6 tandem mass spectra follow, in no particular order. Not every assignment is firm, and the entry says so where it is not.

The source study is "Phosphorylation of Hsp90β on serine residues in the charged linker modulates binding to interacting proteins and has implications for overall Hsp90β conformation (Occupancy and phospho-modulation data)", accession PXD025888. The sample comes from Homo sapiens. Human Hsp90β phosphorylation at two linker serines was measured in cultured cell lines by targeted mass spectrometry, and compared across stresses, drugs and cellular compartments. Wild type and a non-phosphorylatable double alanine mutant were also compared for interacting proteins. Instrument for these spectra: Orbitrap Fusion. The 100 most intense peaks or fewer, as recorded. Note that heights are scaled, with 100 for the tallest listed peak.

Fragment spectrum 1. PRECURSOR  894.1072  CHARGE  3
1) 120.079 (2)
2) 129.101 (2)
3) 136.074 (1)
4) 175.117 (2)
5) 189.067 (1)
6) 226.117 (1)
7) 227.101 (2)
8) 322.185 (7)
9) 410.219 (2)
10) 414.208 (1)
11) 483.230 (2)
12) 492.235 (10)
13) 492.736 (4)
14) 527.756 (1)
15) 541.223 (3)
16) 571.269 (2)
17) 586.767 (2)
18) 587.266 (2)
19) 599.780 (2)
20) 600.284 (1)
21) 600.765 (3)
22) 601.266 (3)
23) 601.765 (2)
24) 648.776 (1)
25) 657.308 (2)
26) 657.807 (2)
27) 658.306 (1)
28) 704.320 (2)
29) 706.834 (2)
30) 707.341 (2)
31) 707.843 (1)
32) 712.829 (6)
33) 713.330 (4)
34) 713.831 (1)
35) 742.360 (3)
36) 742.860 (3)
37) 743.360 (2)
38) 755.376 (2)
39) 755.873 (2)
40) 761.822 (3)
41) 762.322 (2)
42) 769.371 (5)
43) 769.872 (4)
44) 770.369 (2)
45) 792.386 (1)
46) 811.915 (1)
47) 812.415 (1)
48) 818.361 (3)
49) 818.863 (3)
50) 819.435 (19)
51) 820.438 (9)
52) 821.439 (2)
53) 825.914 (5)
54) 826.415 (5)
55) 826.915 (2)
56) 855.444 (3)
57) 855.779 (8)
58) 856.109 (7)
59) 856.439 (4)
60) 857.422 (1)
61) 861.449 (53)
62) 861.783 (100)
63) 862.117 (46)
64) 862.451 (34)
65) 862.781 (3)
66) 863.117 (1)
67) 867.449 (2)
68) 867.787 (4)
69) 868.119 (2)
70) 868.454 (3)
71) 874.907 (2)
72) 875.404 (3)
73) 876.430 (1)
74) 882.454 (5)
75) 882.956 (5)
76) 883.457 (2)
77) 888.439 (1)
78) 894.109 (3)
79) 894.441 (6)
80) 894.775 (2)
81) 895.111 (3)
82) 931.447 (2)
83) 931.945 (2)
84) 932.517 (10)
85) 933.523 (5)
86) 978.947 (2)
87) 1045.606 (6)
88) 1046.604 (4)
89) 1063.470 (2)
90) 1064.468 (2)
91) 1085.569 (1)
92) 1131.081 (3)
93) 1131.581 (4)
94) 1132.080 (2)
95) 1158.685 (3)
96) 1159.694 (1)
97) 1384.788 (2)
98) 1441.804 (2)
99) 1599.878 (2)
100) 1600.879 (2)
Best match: RQES[Phospho]RTQDASGPELILPASIEFR (fairly confident, 90%); RQESRT[Phospho]QDASGPELILPASIEFR (doubtful, 10%)
The fragments leave the site open.
Calculated mass: 2679.3018 Da
Identified fragments under the best match: 120.08 is Imm-F, 175.12 is y1, 226.12 is y3(2+), 227.10 is internal PE, 322.19 is y2, 410.22 is y7(2+), 414.21 is b3, 483.23 is b4-H3PO4, 492.24 is b8-H3PO4(2+), 492.74 is b8-H3PO4(2+) isotope, 527.76 is b9-H3PO4(2+), 541.22 is b8(2+), 571.27 is b10-H3PO4(2+), 599.78 is b11-H3PO4(2+), 600.28 is b11-H3PO4(2+) isotope, 648.78 is b11(2+), 712.83 is b13-H3PO4(2+), 713.33 is b13-H3PO4(2+) isotope, 713.83 is b13-H3PO4(2+) 2nd isotope, 761.82 is b13(2+), 762.32 is b13(2+) isotope, 769.37 is b14-H3PO4(2+), 769.87 is b14-H3PO4(2+) isotope, 770.37 is b14-H3PO4(2+) 2nd isotope, 818.36 is b14(2+), 818.86 is b14(2+) isotope, 819.44 is y7, 820.44 is y7 isotope, 821.44 is y7 2nd isotope, 825.91 is b15-H3PO4(2+), 826.42 is b15-H3PO4(2+) isotope, 826.92 is b15-H3PO4(2+) 2nd isotope, 861.45 is p-H3PO4(3+), 861.78 is p-H3PO4(3+) isotope, 862.12 is p-H3PO4(3+) 2nd isotope, 862.45 is p-H3PO4(3+) 3rd isotope, 874.91 is b15(2+), 875.40 is b15(2+) isotope, 882.45 is b16-H3PO4(2+), 882.96 is b16-H3PO4(2+) isotope, 883.46 is b16-H3PO4(2+) 2nd isotope, 888.44 is p-NH3(3+), 894.11 is p(3+), 894.44 is p(3+) isotope, 894.78 is p(3+) 2nd isotope, 895.11 is p(3+) 3rd isotope, 931.45 is b16(2+), 931.95 is b16(2+) isotope, 932.52 is y8, 933.52 is y8 isotope, 1045.61 is y9, 1046.60 is y9 isotope, 1131.08 is b21-H3PO4(2+), 1131.58 is b21-H3PO4(2+) isotope, 1132.08 is b21-H3PO4(2+) 2nd isotope, 1158.69 is y10, 1159.69 is y10 isotope, 1384.79 is y12, 1441.80 is y13, 1599.88 is y15, 1600.88 is y15 isotope

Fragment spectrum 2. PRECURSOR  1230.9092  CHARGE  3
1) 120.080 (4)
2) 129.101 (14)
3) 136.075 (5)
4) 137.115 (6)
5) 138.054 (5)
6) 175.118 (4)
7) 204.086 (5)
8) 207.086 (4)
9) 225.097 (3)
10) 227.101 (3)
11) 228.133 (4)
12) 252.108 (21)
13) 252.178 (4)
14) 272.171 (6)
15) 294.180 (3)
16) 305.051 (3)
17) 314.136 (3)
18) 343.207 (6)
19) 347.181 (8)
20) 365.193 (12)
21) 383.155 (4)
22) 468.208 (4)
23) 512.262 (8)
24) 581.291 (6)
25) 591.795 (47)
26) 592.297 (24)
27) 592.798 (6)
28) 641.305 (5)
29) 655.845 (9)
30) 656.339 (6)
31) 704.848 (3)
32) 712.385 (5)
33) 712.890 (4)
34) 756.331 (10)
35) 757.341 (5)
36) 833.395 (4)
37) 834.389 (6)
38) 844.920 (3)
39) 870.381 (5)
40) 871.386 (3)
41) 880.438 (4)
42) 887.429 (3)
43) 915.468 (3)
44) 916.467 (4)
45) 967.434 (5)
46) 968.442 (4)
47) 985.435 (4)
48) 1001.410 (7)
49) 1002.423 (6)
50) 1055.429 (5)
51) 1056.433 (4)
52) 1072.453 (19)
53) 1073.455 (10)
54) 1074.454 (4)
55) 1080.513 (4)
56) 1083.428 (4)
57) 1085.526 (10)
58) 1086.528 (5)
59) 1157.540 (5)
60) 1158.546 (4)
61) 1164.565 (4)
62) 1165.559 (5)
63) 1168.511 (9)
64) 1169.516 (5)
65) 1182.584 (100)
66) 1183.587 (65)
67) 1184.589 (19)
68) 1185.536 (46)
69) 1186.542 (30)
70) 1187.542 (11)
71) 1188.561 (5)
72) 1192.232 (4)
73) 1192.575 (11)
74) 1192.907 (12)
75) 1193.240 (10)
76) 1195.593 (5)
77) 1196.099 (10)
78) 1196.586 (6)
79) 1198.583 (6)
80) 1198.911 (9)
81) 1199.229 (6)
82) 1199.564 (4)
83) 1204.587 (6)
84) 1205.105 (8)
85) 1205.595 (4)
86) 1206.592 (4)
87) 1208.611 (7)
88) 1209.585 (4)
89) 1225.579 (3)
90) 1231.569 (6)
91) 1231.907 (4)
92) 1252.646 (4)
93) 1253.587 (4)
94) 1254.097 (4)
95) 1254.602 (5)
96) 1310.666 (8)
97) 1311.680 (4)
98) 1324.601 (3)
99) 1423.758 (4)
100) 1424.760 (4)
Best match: HNLFEDNMALPSESVSS[Phospho]LTDLKPPTGSNQASPAR (doubtful, 35%); HNLFEDNMALPSESVS[Phospho]SLTDLKPPTGSNQASPAR (doubtful, 30%); HNLFEDNMALPSES[Phospho]VSSLTDLKPPTGSNQASPAR (doubtful, 15%); HNLFEDNMALPS[Phospho]ESVSSLTDLKPPTGSNQASPAR (doubtful, 10%)
The fragments leave the site open.
Identified fragments under the best match: 120.08 is Imm-F, 175.12 is y1, 228.13 is internal NL, 252.11 is b2, 314.14 is internal PSE, 343.21 is y3, 347.18 is b3-H2O, 365.19 is b3, 512.26 is b4, 591.80 is y12(2+), 592.30 is y12(2+) isotope, 592.80 is y12(2+) 2nd isotope, 641.31 is b5, 655.85 is y13(2+), 656.34 is y13(2+) isotope, 712.39 is y14(2+), 712.89 is y14(2+) isotope, 756.33 is b6, 757.34 is b6 isotope, 870.38 is b7, 871.39 is b7 isotope, 887.43 is y9, 1001.41 is b8, 1002.42 is b8 isotope, 1055.43 is b9-NH3, 1056.43 is b9-NH3 isotope, 1072.45 is b9, 1073.46 is b9 isotope, 1074.45 is b9 2nd isotope, 1085.53 is y11, 1086.53 is y11 isotope, 1157.54 is a10, 1158.55 is a10 isotope, 1164.57 is y12-H2O, 1165.56 is y12-NH3, 1168.51 is b10-NH3, 1169.52 is b10-NH3 isotope, 1182.58 is y12, 1183.59 is y12 isotope, 1184.59 is y12 2nd isotope, 1185.54 is b10, 1186.54 is b10 isotope, 1187.54 is b10 2nd isotope, 1188.56 is b10 3rd isotope, 1204.59 is y24-H3PO4(2+), 1205.11 is y24-H3PO4(2+) isotope, 1205.60 is y24-H3PO4(2+) 2nd isotope, 1253.59 is y24(2+), 1254.10 is y24(2+) isotope, 1254.60 is y24(2+) 2nd isotope, 1310.67 is y13, 1311.68 is y13 isotope, 1423.76 is y14, 1424.76 is y14 isotope

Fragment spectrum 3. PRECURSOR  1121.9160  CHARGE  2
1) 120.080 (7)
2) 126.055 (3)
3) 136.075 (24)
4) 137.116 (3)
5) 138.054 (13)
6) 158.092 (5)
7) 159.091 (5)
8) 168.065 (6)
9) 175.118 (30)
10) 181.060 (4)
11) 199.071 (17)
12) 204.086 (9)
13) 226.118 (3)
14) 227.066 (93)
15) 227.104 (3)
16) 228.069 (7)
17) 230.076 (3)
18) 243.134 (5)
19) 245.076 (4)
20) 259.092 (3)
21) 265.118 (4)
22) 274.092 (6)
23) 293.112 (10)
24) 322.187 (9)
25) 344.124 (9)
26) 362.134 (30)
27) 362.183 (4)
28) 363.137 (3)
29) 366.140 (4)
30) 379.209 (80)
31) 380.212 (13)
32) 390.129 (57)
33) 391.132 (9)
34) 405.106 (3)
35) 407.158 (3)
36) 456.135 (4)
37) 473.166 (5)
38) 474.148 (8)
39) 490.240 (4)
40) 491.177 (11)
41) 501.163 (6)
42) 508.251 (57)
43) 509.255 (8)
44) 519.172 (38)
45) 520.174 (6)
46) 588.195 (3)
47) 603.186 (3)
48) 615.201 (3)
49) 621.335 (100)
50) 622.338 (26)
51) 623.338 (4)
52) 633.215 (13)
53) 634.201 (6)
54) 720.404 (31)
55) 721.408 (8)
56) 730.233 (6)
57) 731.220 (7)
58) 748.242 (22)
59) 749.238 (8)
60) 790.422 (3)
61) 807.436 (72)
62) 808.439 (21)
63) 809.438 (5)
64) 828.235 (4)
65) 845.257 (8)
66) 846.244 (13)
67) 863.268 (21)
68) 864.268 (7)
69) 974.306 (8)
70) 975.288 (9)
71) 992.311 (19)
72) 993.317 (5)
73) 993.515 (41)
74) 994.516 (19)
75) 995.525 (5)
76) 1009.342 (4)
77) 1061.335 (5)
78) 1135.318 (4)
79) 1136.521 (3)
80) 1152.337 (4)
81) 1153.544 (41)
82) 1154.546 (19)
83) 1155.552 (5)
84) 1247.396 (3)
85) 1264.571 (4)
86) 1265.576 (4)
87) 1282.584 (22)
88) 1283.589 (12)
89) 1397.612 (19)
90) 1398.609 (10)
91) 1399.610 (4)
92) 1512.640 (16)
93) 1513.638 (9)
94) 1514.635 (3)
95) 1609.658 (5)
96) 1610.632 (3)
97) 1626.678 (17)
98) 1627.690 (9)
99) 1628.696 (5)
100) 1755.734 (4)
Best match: [Acetyl]-S[Phospho]DYENDDEC[Carbamidomethyl]WSVLEGFR (confident, 99%)
Calculated mass: 2241.8198 Da
Identified fragments: 120.08 is Imm-F, 136.08 is Imm-Y, 158.09 is y1-NH3, 159.09 is Imm-W, 175.12 is y1, 227.07 is b2-H3PO4, 228.07 is b2-H3PO4 isotope, 230.08 is internal ND, 243.13 is internal LE, 245.08 is internal DE, 265.12 is internal YE-CO, 293.11 is internal YE, 322.19 is y2, 362.18 is y3-NH3, 379.21 is y3, 380.21 is y3 isotope, 390.13 is b3-H3PO4, 391.13 is b3-H3PO4 isotope, 405.11 is internal DEC[Carbamidomethyl], 407.16 is internal YEN, 474.15 is internal ENDD, 490.24 is y4-H2O, 508.25 is y4, 509.26 is y4 isotope, 519.17 is b4-H3PO4, 520.17 is b4-H3PO4 isotope, 621.34 is y5, 622.34 is y5 isotope, 623.34 is y5 2nd isotope, 633.22 is b5-H3PO4, 720.40 is y6, 721.41 is y6 isotope, 748.24 is b6-H3PO4, 749.24 is b6-H3PO4 isotope, 807.44 is y7, 808.44 is y7 isotope, 809.44 is y7 2nd isotope, 863.27 is b7-H3PO4, 864.27 is b7-H3PO4 isotope, 992.31 is b8-H3PO4, 993.32 is b8-H3PO4 isotope, 993.52 is y8, 994.52 is y8 isotope, 995.53 is y8 2nd isotope, 1136.52 is y9-NH3, 1152.34 is b9-H3PO4, 1153.54 is y9, 1154.55 is y9 isotope, 1155.55 is y9 2nd isotope, 1264.57 is y10-H2O, 1265.58 is y10-H2O isotope, 1282.58 is y10, 1283.59 is y10 isotope, 1397.61 is y11, 1398.61 is y11 isotope, 1399.61 is y11 2nd isotope, 1512.64 is y12, 1513.64 is y12 isotope, 1514.64 is y12 2nd isotope, 1609.66 is y13-NH3, 1626.68 is y13, 1627.69 is y13 isotope, 1628.70 is y13 2nd isotope, 1755.73 is y14

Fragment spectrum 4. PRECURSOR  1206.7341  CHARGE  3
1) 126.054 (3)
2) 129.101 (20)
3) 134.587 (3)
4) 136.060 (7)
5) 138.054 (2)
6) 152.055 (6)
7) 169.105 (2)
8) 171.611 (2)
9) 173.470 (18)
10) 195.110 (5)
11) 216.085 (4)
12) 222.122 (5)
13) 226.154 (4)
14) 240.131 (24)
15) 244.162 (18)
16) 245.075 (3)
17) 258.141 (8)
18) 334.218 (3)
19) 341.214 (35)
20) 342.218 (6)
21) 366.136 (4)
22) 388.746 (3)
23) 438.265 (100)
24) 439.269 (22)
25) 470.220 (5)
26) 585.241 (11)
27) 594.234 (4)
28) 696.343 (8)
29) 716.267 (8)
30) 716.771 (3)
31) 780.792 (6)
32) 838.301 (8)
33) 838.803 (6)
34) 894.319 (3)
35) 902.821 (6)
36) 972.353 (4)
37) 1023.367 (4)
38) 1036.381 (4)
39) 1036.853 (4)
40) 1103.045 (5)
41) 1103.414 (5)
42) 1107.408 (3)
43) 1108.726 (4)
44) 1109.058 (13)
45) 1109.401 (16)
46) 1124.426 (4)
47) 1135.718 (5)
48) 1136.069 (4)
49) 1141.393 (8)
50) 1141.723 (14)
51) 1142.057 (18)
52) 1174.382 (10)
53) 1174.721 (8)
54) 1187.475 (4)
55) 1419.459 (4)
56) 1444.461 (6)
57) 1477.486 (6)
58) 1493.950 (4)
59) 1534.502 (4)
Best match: KEPDDSRDEDEDEDES[Phospho]S[Phospho]EEDS[Phospho]EDEEPPPK (confident, 99%)
Calculated mass: 3617.1812 Da
Identified fragments: 129.10 is y1-H2O, 195.11 is internal PP, 226.15 is y2-H2O, 240.13 is b2-H2O, 244.16 is y2, 245.08 is internal DE, 258.14 is b2, 341.21 is y3, 342.22 is y3 isotope, 438.27 is y4, 439.27 is y4 isotope, 470.22 is b4, 585.24 is b5, 594.23 is b10(2+), 696.34 is y6, 716.27 is b12(2+), 716.77 is b12(2+) isotope, 780.79 is b13(2+), 838.30 is b14(2+), 838.80 is b14(2+) isotope, 894.32 is b15-NH3(2+), 902.82 is b15(2+), 1107.41 is y9, 1187.48 is b10

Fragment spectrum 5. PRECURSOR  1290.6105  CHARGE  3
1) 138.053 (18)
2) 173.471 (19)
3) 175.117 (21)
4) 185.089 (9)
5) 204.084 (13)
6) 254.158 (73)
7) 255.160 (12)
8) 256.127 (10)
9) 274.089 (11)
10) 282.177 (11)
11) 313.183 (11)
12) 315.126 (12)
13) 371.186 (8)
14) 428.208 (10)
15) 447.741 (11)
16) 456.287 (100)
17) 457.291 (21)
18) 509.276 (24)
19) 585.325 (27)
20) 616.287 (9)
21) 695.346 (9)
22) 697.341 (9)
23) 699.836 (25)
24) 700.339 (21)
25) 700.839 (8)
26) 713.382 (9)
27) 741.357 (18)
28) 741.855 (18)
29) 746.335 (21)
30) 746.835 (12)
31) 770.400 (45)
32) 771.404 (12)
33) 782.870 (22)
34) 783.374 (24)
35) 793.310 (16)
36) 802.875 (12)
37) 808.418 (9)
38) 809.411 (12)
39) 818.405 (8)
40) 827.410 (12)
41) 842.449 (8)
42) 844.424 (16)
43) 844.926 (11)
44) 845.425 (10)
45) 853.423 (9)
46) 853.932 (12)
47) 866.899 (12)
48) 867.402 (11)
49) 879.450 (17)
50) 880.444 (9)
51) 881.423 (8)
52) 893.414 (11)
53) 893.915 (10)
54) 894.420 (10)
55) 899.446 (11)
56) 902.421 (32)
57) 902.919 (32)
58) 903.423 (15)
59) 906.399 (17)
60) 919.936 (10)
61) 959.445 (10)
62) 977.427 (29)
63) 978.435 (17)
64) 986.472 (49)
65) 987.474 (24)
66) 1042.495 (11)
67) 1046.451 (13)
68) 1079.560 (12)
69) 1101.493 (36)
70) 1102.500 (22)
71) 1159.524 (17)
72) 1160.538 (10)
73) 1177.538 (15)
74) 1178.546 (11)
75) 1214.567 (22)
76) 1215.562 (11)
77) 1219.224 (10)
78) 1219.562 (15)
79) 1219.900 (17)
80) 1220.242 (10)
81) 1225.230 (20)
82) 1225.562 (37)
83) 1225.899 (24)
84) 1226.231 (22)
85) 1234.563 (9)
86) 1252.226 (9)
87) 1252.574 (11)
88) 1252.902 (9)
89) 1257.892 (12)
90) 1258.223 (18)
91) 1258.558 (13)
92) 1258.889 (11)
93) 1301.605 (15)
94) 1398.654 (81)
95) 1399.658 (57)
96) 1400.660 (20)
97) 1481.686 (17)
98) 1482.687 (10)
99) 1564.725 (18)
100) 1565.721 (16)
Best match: RPSS[Phospho]VGELASLGQELQAITTATT[Phospho]PSLDSEGQEPALR (tentative, 45%); RPS[Phospho]SVGELASLGQELQAITTATT[Phospho]PSLDSEGQEPALR (doubtful, 35%); RPSS[Phospho]VGELASLGQELQAITT[Phospho]ATTPSLDSEGQEPALR (doubtful, 5%); other (doubtful, 15%)
The fragments leave the site open.
Identified fragments under the best match: 175.12 is y1, 185.09 is internal PS, 254.16 is b2, 255.16 is b2 isotope, 282.18 is internal PAL, 313.18 is internal LQA, 315.13 is internal GQE, 371.19 is internal QEL, 428.21 is internal LGQE, 456.29 is y4, 457.29 is y4 isotope, 509.28 is b5-H3PO4, 585.33 is y5, 695.35 is b7-H3PO4, 697.34 is b14-H3PO4(2+), 699.84 is y13(2+), 700.34 is y13(2+) isotope, 700.84 is y13(2+) 2nd isotope, 713.38 is y6, 741.36 is y14-H3PO4(2+), 741.86 is y14-H3PO4(2+) isotope, 746.34 is b14(2+), 746.84 is b14(2+) isotope, 770.40 is y7, 771.40 is y7 isotope, 793.31 is b7, 802.88 is b15(2+), 808.42 is b8-H3PO4, 827.41 is y16-H3PO4(2+), 853.42 is b17-H3PO4(2+), 853.93 is b17-H3PO4(2+) isotope, 866.90 is b16(2+), 867.40 is b16(2+) isotope, 879.45 is b9-H3PO4, 880.44 is b9-H3PO4 isotope, 881.42 is y8-H2O, 893.41 is b17-H2O(2+), 893.92 is b17-H2O(2+) isotope, 894.42 is b17-H2O(2+) 2nd isotope, 899.45 is y8, 902.42 is b17(2+), 902.92 is b17(2+) isotope, 903.42 is b17(2+) 2nd isotope, 906.40 is b8, 977.43 is b9, 978.44 is b9 isotope, 986.47 is y9, 987.47 is y9 isotope, 1046.45 is b10-H2O, 1079.56 is b11-H3PO4, 1101.49 is y10, 1102.50 is y10 isotope, 1159.52 is b11-H2O, 1160.54 is b11-H2O isotope, 1177.54 is b11, 1178.55 is b11 isotope, 1214.57 is y11, 1215.56 is y11 isotope, 1234.56 is b12, 1301.61 is y12, 1398.65 is y13, 1399.66 is y13 isotope, 1400.66 is y13 2nd isotope, 1481.69 is y14-H3PO4, 1482.69 is y14-H3PO4 isotope

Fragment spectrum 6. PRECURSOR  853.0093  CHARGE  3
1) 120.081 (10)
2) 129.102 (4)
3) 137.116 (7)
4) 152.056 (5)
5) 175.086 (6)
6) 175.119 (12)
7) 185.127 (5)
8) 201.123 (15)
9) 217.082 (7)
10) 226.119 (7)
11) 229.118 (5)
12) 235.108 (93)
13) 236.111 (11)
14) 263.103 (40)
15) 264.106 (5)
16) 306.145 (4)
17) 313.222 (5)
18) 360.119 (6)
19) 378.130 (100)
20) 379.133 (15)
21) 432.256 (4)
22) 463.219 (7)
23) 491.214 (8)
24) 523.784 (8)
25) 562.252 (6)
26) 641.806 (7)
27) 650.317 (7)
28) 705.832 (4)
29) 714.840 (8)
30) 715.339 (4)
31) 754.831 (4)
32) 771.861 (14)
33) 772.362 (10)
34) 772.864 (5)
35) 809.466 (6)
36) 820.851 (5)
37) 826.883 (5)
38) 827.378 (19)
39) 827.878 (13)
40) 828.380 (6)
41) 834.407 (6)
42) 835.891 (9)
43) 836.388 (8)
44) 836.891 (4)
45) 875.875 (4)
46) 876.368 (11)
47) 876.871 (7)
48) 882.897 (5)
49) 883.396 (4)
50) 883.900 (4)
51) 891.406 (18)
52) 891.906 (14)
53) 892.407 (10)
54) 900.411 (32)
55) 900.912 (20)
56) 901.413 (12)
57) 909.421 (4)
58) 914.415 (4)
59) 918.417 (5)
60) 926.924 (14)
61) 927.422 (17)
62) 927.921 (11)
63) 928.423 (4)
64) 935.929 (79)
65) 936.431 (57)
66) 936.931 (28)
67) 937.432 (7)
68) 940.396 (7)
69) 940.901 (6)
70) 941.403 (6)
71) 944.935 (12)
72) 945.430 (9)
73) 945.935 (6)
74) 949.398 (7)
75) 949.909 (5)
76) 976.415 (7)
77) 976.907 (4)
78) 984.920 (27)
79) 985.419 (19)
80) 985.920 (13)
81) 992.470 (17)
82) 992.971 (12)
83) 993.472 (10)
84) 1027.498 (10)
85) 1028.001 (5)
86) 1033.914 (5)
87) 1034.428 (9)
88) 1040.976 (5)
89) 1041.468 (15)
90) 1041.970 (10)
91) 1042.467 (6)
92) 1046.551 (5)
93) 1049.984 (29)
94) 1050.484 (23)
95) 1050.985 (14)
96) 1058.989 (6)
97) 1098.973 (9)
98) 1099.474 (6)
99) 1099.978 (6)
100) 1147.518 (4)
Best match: DFDIAEQNES[Phospho]S[Phospho]DEESLRKER (confident, 99%)
Calculated mass: 2556.0055 Da
Identified fragments: 120.08 is Imm-F, 175.12 is y1, 185.13 is internal IA, 201.12 is internal SL, 217.08 is internal ES, 229.12 is internal DI, 235.11 is a2, 236.11 is a2 isotope, 263.10 is b2, 264.11 is b2 isotope, 360.12 is b3-H2O, 378.13 is b3, 379.13 is b3 isotope, 432.26 is y3, 463.22 is a4, 491.21 is b4, 523.78 is y8(2+), 562.25 is b5, 820.85 is y13-H3PO4(2+), 949.40 is y15-H3PO4(2+), 949.91 is y15-H3PO4(2+) isotope, 984.92 is y16-H3PO4(2+), 985.42 is y16-H3PO4(2+) isotope, 985.92 is y16-H3PO4(2+) 2nd isotope, 1033.91 is y16(2+), 1034.43 is y16(2+) isotope, 1041.47 is y17-H3PO4(2+), 1041.97 is y17-H3PO4(2+) isotope, 1042.47 is y17-H3PO4(2+) 2nd isotope, 1046.55 is y8, 1098.97 is y18-H3PO4(2+), 1099.47 is y18-H3PO4(2+) isotope, 1099.98 is y18-H3PO4(2+) 2nd isotope